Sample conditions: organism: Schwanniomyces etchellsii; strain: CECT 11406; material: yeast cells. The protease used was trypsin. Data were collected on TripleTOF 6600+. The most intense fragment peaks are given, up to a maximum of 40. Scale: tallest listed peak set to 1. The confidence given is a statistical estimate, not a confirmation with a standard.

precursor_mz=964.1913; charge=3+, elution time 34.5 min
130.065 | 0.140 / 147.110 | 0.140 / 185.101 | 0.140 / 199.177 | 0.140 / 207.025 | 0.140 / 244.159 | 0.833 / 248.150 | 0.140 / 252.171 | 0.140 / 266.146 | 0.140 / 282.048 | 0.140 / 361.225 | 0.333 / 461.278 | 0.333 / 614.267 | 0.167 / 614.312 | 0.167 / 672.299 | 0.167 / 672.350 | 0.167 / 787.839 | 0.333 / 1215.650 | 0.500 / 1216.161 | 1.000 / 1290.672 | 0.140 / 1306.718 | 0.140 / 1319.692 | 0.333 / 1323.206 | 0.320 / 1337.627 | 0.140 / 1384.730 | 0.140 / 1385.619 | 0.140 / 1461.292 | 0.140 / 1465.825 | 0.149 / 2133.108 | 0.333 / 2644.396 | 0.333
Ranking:
1. VFITPSIGGQLQSPIKFELYDDVVPK (toss-up)
Neutral mass: 2889.552 Da
Annotated peaks:
  1216.16 y22++ iso1
  244.16 y2
  1215.65 y22++
  461.28 b4
  2133.11 y19
  2644.40 y24
  672.35 y6
  147.11 y1